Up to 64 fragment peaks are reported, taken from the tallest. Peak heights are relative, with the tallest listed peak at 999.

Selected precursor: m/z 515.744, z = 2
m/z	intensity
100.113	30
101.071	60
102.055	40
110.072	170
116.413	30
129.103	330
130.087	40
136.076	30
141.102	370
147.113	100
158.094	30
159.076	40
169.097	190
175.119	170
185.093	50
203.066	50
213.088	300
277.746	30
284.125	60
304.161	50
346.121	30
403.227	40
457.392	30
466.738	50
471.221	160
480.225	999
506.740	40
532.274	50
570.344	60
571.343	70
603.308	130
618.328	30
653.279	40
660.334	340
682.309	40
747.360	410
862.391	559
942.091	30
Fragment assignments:
175.119: y1
304.161: y2
403.227: y3
532.274: y4
603.308: y5
660.334: y6
747.360: y7
862.391: y8
480.225: y9(2+)
169.097: b2
284.125: b3
158.094: y1-NH3
471.221: y9-H2O(2+)
141.102: a2
506.740: precursor-H2O(2+)
185.093: internal PD-CO
203.066: internal DS
213.088: internal PD
102.055: imm E
Peptide call: APDSGAEVER (prob. 99%)
Modifications: none; Calculated mass: 1029.4727 Da; Intensity explained: 77%; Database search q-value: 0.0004; Protein's organism: Mus musculus

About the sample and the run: Biological source: Mus musculus. Recorded for this sample: material: brain. Digestion: trypsin. For these measurements the instrument was Q Exactive.